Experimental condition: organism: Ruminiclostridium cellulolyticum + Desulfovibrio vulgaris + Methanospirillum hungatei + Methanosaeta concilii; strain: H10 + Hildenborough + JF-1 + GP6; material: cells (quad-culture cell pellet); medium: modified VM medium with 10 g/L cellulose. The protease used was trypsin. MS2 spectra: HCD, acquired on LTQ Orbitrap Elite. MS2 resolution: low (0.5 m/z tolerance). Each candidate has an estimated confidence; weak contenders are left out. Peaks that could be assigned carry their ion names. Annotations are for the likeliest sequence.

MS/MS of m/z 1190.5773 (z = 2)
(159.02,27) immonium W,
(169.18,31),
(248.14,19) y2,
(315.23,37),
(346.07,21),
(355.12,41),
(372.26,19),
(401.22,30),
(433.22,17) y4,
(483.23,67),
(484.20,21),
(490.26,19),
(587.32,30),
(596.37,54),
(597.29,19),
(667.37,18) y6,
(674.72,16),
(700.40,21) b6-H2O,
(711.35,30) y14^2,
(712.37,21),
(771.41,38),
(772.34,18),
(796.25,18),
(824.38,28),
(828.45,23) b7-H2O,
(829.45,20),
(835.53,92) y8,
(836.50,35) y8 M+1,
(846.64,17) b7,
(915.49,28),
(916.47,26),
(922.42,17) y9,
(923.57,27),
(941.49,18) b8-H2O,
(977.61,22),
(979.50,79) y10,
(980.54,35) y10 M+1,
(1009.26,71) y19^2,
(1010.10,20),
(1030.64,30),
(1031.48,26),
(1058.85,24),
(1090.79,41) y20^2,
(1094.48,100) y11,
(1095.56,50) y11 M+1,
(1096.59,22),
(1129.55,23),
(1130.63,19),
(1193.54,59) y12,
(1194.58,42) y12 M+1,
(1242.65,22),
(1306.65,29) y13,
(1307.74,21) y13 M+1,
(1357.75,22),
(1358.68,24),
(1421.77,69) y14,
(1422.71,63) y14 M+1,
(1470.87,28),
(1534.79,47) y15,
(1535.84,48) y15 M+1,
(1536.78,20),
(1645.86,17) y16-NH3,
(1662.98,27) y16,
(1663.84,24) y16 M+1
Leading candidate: ISYPAWQIDLVDGSPASM[Oxidation]ANTK, 99%
Elemental formula: C105H162N26O35S | Theoretical neutral mass: 2379.1417 Da | Mass error: -0.7 ppm | Share of listed intensity explained: 55% | Bond coverage: 14 of 21 | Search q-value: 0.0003 | Protein match: Extracellular solute-binding protein family 1 (Ccel_0150, B8I4I4) | Protein positions: 491-512 | Taxon: Ruminiclostridium cellulolyticum | Observed mass: 2379.140 Da | Residues the ladder does not order: I1-S2, P4-W6, P15-A16, S17-M18, A19-N20, T21-K22